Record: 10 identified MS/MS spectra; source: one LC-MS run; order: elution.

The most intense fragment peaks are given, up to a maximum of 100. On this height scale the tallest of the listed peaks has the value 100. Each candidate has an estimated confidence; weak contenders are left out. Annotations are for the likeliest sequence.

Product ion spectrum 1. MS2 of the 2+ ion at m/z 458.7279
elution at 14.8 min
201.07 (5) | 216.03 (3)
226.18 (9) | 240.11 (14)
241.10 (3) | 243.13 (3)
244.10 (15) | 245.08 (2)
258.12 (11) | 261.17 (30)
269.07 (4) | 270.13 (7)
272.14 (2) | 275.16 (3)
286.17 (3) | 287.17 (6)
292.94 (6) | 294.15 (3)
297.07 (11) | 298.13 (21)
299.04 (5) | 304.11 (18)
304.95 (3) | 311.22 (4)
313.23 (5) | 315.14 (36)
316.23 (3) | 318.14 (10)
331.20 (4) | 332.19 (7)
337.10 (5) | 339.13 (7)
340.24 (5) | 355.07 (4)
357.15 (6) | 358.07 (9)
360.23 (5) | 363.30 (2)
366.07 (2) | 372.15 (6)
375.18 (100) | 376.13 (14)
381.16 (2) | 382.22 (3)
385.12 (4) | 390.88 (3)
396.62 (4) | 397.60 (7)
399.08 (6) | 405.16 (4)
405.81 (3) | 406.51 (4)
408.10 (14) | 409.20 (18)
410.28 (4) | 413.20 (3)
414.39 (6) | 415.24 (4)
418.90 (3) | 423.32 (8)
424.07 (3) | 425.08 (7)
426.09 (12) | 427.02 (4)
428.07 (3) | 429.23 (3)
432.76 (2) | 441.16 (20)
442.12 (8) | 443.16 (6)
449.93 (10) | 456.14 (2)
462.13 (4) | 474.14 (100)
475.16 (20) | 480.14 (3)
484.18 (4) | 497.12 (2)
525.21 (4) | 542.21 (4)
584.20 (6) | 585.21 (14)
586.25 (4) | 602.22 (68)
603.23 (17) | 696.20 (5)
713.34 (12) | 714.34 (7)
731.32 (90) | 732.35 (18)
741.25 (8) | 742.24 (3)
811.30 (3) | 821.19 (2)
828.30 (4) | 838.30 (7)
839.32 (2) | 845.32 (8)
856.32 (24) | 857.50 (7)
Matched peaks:
y(2)+: 304.11
y(3)+: 375.18
y(4)+: 474.14
y(5)+: 602.22
y(6)+: 731.32
y(7)+: 845.32
y(7)++: 423.32
b(3)+: 315.14
b(5)+: 542.21
y(6)-H2O+: 713.34
y(7)-NH3+: 828.30
b(3)-H2O+: 297.07
b(3)-NH3+: 298.13
b(4)-NH3+: 426.09
b(5)-NH3+: 525.21
y(5)-NH3+ or a(6)+: 585.21
precursor-H2O++: 449.93
y(3)+ isotope: 376.13
b(4)-NH3+ isotope: 427.02
y(4)+ isotope: 475.16
y(5)+ isotope: 603.23
y(6)+ isotope: 732.35
Peptide call: ANEQVAER
Match confidence: very high, 99%

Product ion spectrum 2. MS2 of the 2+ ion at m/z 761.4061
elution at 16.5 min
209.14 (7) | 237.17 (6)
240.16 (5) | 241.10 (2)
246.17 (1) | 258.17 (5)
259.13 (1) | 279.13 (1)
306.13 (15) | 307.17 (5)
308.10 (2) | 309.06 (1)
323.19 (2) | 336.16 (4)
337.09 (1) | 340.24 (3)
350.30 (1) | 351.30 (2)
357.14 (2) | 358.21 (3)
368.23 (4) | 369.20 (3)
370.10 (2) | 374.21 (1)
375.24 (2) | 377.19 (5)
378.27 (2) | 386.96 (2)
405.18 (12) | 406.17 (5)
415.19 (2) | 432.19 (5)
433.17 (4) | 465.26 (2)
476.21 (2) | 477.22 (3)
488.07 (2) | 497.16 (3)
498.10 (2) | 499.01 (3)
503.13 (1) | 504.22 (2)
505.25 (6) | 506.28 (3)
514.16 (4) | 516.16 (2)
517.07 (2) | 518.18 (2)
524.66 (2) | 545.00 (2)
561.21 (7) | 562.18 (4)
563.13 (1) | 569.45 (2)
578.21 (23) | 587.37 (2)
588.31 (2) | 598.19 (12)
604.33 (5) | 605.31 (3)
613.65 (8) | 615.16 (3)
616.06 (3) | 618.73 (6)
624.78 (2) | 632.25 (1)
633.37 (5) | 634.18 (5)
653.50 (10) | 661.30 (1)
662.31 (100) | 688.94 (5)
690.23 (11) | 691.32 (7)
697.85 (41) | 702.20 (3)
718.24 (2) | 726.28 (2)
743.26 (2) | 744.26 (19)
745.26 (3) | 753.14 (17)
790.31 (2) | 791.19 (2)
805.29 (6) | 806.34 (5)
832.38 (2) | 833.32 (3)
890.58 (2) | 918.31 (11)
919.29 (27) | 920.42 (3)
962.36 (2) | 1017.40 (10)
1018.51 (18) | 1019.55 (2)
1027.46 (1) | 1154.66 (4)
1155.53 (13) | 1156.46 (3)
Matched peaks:
y(3)+: 432.19
y(4)+: 561.21
y(5)+: 690.23
y(6)+: 805.29
y(7)+: 918.31
y(8)+: 1017.40
y(9)++: 578.21
y(11)++: 662.31
y(12)++: 697.85
b(4)+: 368.23
b(5)+: 505.25
b(6)+: 604.33
b(8)+: 832.38
a(4)+: 340.24
a(5)+: 477.22
precursor-NH3++: 753.14
Peptide call: KAPAHVIDEEREK
Match confidence: very high, 99%

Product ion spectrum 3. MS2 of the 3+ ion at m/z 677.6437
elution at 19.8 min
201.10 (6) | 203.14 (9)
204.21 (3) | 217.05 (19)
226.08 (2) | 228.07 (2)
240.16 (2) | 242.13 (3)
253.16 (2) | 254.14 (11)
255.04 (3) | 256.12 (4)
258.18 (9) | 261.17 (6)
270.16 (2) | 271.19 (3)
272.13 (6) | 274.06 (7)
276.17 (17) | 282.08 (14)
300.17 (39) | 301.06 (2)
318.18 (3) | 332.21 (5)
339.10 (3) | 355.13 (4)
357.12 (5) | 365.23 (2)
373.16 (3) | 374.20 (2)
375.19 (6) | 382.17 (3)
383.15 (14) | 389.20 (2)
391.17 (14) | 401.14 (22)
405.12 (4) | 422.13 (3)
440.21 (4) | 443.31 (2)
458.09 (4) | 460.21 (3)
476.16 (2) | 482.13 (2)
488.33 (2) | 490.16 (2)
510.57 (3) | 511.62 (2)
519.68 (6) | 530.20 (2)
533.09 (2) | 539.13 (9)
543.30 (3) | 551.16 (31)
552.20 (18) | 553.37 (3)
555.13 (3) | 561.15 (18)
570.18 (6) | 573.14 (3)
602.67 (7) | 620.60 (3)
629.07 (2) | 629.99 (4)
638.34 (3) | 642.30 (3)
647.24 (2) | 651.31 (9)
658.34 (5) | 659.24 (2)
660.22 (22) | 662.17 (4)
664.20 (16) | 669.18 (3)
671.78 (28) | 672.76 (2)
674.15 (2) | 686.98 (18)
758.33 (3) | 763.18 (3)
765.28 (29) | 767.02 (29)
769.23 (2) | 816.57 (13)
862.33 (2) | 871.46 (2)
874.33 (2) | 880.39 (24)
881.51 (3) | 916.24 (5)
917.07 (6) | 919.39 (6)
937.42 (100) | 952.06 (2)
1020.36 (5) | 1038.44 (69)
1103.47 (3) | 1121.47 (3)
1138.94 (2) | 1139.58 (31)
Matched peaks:
y(3)+: 261.17
y(4)+: 332.21
y(5)+: 460.21
y(9)+: 874.33
y(14)++: 629.99
y(15)++: 658.34
y(16)++: 686.98
y(17)++: 767.02
y(18)++: 816.57
y(21)++: 952.06
b(3)+: 271.19
b(3)-NH3+: 254.14
b(4)-NH3+: 383.15
b(6)-NH3+: 642.30
b(13)-H2O+: 1139.58
precursor-H2O+++: 671.78
Peptide call: QAAEVC[Carbamidomethyl]GGGGGGRPDMAQAGGK
Match confidence: very high, 99%

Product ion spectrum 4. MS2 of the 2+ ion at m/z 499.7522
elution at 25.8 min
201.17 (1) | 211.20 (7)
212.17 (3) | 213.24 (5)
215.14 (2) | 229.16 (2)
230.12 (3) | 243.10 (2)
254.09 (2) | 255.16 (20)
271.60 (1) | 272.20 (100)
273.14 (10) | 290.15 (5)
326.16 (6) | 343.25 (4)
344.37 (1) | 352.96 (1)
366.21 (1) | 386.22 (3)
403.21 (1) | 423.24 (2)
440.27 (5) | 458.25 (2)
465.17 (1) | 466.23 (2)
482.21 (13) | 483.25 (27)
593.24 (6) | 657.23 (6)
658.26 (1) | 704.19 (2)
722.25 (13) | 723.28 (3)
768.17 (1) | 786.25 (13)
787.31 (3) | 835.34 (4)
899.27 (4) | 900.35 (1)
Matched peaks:
y(5)+: 657.23
y(6)+: 786.25
y(7)+: 899.27
b(2)+: 213.24
y(5)+ isotope: 658.26
y(6)+ isotope: 787.31
y(7)+ isotope: 900.35
Peptide call: VLESM[Oxidation]TFR
Match confidence: high, 90%

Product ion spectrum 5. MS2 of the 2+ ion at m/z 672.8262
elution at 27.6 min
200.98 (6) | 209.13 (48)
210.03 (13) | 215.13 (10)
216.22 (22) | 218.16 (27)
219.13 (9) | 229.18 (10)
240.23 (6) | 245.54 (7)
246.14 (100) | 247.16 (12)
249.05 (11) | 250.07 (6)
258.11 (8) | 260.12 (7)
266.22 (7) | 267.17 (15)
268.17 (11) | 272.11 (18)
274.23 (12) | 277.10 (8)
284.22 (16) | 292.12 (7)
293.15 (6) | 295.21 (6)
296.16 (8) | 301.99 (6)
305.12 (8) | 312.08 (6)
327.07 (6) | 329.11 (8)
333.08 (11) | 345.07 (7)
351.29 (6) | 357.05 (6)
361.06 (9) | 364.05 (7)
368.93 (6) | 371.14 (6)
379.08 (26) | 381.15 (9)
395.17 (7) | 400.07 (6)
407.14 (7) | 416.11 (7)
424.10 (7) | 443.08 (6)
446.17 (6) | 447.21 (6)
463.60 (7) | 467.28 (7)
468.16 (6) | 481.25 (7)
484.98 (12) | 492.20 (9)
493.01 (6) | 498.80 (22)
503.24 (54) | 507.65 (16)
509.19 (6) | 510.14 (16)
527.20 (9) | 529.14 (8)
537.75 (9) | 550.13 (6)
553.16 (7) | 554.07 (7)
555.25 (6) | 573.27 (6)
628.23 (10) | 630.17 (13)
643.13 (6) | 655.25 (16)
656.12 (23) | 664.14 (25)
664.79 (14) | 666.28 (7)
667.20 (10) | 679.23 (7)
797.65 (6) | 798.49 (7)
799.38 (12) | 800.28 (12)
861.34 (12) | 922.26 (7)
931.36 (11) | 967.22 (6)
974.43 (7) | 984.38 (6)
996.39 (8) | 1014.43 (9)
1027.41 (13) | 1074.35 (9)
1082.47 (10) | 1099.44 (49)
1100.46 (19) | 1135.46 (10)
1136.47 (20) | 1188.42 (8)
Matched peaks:
y(2)+: 246.14
y(3)+: 361.06
y(9)+: 1188.42
b(7)+: 984.38
b(8)+: 1099.44
y(2)-NH3+: 229.18
b(2)-NH3+: 277.10
b(8)-NH3+: 1082.47
a(2)+: 266.22
a(3)+: 395.17
precursor-H2O++: 664.14
b(8)+ isotope: 1100.46
Peptide call: RHEVWFEDAR
Match confidence: high, 90%

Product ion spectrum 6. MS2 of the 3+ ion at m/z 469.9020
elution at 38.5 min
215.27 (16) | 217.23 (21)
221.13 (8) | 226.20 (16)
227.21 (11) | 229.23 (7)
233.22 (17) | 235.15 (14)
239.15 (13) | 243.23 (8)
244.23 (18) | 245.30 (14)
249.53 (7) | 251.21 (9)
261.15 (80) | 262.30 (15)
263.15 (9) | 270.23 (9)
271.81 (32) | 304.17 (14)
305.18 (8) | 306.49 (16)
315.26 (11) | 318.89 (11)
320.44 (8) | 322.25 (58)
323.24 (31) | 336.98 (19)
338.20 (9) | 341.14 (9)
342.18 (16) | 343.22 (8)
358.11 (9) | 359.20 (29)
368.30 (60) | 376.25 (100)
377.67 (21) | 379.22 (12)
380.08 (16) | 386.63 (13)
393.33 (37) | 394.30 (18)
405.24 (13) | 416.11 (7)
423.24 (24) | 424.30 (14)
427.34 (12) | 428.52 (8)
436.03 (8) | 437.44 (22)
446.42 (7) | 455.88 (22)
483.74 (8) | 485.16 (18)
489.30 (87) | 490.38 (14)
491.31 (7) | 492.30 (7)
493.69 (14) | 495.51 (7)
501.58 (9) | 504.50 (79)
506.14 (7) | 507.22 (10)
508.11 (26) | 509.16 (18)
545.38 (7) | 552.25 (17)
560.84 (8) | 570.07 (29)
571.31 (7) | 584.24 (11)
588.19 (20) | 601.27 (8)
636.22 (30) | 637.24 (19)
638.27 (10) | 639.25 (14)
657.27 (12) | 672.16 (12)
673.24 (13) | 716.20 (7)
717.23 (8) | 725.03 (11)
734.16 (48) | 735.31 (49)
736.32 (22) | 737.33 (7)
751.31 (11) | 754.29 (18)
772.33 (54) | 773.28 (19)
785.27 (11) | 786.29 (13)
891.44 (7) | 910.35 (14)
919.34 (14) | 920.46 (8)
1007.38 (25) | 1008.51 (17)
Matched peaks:
y(2)+: 261.15
y(4)+: 489.30
y(5)+: 636.22
y(6)+: 751.31
y(11)+++: 446.42
b(3)+: 322.25
b(4)+: 423.24
b(6)+: 657.27
b(7)+: 772.33
b(7)++: 386.63
b(8)+: 919.34
y(3)-NH3+: 359.20
b(3)-H2O+: 304.17
b(4)-H2O+: 405.24
b(5)-H2O+: 552.25
y(3)+ or y(6)++: 376.25
y(4)+ isotope: 490.38
b(7)+ isotope: 773.28
b(8)+ isotope: 920.46
Peptide call: AIHTFSDFIDNK
Match confidence: very high, 99%

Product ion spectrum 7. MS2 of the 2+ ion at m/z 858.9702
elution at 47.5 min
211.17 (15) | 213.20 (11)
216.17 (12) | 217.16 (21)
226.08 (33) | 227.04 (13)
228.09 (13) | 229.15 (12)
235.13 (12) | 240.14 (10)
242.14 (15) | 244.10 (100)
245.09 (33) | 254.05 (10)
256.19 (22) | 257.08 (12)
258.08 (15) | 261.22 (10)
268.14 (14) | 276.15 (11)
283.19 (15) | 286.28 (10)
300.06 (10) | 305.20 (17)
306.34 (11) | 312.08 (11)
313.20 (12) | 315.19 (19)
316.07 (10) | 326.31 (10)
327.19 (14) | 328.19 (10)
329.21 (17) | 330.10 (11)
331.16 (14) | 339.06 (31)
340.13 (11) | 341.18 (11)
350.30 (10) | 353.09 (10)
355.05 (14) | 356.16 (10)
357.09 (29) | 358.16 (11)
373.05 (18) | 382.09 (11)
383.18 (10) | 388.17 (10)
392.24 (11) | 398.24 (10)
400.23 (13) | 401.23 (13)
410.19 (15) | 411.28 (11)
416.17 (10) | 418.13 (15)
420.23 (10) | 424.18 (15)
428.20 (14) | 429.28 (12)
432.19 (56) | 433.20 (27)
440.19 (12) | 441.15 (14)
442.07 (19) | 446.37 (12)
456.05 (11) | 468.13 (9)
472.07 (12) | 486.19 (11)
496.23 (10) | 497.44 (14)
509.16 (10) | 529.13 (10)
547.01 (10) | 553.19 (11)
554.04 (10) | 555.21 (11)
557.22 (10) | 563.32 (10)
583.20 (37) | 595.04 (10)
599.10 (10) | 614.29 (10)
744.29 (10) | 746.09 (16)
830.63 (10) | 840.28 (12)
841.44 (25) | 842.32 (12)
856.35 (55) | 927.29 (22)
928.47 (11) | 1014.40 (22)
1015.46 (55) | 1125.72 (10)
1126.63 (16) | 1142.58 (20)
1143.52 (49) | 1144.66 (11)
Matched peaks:
y(4)+: 432.19
y(8)+: 856.35
y(9)+: 927.29
y(10)+: 1014.40
y(11)+: 1142.58
b(3)+: 244.10
b(4)+: 357.09
b(5)+: 428.20
b(3)-H2O+: 226.08
b(4)-H2O+: 339.06
b(5)-H2O+: 410.19
b(6)-H2O+: 557.22
a(3)+: 216.17
a(4)+: 329.21
a(5)+: 400.23
y(9)+ isotope: 928.47
Peptide call: TAALAFQSAPVLDGTVR
Match confidence: very high, 99%

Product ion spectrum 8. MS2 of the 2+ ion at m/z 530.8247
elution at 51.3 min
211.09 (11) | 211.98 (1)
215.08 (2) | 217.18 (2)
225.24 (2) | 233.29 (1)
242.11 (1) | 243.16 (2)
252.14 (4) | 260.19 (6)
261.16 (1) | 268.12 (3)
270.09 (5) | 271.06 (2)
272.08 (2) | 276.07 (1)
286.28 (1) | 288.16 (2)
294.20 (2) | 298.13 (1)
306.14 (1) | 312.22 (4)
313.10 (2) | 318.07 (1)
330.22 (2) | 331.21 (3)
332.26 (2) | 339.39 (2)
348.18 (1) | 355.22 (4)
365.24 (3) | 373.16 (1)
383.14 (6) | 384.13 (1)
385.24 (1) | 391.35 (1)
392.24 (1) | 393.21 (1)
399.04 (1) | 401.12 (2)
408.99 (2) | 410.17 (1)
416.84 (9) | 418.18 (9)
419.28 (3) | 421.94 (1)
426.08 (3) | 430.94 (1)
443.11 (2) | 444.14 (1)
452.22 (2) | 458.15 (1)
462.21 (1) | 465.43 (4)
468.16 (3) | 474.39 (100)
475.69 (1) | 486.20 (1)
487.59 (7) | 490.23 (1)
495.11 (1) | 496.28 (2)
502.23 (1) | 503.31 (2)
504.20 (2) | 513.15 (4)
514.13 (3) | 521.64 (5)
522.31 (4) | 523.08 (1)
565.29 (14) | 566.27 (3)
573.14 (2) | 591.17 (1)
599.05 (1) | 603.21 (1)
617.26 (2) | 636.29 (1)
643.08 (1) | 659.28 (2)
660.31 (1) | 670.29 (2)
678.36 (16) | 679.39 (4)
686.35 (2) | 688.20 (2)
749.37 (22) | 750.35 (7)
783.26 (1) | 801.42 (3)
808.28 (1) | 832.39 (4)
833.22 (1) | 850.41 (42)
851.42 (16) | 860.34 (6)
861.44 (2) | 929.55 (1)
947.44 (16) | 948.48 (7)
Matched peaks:
y(2)+: 260.19
y(3)+: 331.21
y(4)+: 418.18
y(5)+: 565.29
y(6)+: 678.36
y(7)+: 749.37
y(8)+: 850.41
y(9)+: 947.44
y(9)++: 474.39
b(2)+: 211.09
b(3)+: 312.22
b(4)+: 383.14
b(8)+: 801.42
y(8)-H2O+: 832.39
y(8)-H2O++: 416.84
b(4)-H2O+: 365.24
a(4)+: 355.22
b(4)+ isotope: 384.13
y(4)+ isotope: 419.28
y(5)+ isotope: 566.27
y(6)+ isotope: 679.39
y(7)+ isotope: 750.35
y(8)-H2O+ isotope: 833.22
y(8)+ isotope: 851.42
y(9)+ isotope: 948.48
Peptide call: LPTALFSALK
Match confidence: very high, 99%

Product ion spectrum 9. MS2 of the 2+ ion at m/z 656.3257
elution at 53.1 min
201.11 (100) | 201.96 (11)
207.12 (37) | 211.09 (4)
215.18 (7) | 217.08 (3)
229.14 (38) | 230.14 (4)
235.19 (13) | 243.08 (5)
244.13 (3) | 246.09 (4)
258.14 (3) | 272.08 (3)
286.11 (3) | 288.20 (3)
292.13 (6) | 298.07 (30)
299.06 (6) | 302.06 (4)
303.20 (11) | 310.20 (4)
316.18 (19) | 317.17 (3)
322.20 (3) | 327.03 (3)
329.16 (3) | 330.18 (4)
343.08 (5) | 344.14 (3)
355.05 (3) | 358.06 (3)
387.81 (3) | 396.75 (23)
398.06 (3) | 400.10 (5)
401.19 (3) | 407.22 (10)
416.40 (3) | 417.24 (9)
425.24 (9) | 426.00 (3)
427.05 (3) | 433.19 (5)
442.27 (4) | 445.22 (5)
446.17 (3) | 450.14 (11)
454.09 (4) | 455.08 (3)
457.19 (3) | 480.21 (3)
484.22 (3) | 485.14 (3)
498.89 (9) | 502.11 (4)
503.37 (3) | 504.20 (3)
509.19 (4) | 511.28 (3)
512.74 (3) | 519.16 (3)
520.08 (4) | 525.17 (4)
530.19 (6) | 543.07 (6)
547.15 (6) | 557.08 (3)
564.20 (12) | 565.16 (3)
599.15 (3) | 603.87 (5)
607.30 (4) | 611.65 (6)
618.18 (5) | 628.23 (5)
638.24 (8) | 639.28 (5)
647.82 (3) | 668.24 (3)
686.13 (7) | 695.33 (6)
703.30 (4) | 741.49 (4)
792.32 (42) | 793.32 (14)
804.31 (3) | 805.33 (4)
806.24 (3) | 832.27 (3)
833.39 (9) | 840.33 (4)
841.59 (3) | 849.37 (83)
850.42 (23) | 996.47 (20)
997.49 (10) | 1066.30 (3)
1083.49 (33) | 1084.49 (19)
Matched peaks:
y(2)+: 246.09
y(3)+: 303.20
y(4)+: 450.14
y(5)+: 564.20
y(6)+: 695.33
y(7)+: 792.32
y(7)++: 396.75
y(8)+: 849.37
y(8)++: 425.24
y(9)+: 996.47
y(9)++: 498.89
y(10)+: 1083.49
b(2)+: 229.14
b(3)+: 316.18
b(5)+: 520.08
b(2)-H2O+: 211.09
b(3)-H2O+: 298.07
b(4)-H2O+: 445.22
b(5)-H2O+: 502.11
a(2)+: 201.11
a(3)+: 288.20
y(5)+ isotope: 565.16
y(7)+ isotope: 793.32
y(8)+ isotope: 850.42
y(9)+ isotope: 997.49
y(10)+ isotope: 1084.49
Peptide call: DISFGPMNFGVK
Match confidence: very high, 99%

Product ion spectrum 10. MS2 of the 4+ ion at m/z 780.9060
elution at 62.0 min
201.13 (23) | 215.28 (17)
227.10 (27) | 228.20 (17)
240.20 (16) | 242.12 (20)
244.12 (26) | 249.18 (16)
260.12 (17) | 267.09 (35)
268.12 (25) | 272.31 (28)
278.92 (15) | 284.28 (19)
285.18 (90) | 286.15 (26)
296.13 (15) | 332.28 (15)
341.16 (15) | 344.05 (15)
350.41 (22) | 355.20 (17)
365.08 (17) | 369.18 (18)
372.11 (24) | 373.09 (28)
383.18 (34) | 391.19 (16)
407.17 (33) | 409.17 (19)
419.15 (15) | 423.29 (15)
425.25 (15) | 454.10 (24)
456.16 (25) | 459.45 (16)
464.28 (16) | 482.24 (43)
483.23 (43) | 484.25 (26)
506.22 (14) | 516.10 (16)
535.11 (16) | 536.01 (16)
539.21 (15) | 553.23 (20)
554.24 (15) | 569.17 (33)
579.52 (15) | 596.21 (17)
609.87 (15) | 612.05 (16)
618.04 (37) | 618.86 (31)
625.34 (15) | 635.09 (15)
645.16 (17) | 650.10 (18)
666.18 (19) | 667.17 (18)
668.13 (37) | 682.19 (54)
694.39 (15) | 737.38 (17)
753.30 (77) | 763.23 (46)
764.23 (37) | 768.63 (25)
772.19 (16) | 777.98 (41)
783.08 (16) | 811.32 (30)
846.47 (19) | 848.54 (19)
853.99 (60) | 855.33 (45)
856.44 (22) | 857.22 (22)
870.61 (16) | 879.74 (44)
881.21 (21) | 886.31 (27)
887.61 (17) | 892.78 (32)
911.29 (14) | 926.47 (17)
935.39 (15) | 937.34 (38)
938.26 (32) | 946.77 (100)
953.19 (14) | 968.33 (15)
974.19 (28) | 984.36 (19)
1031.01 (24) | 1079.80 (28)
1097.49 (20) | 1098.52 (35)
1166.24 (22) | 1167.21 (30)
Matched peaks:
y(2)+: 272.31
y(4)+: 483.23
y(8)+: 855.33
y(9)+: 968.33
y(10)+: 1097.49
y(11)++: 618.04
y(18)++: 974.19
y(22)++: 1166.24
y(22)+++: 777.98
b(3)+: 285.18
y(3)-NH3+: 369.18
b(3)-H2O+: 267.09
y(8)+ isotope: 856.44
Peptide call: NGLYDQVTGILKEEGAVVHELSGVEPNPR
Match confidence: high, 90%

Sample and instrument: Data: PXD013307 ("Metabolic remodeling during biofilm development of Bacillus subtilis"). The sample analysed here came from Bacillus subtilis subsp. subtilis NCIB 3610 = ATCC 6051 = DSM 10. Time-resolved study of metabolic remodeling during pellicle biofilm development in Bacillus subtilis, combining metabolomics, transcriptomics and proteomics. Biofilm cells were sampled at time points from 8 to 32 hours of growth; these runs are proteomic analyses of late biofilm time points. The sample: strain: NCIB 3610; material: pellicle biofilm cells; time: 32 h. Enzymatic digestion was performed using trypsin. The spectra were recorded with HCD fragmentation. Fragment tolerance: 0.5 m/z.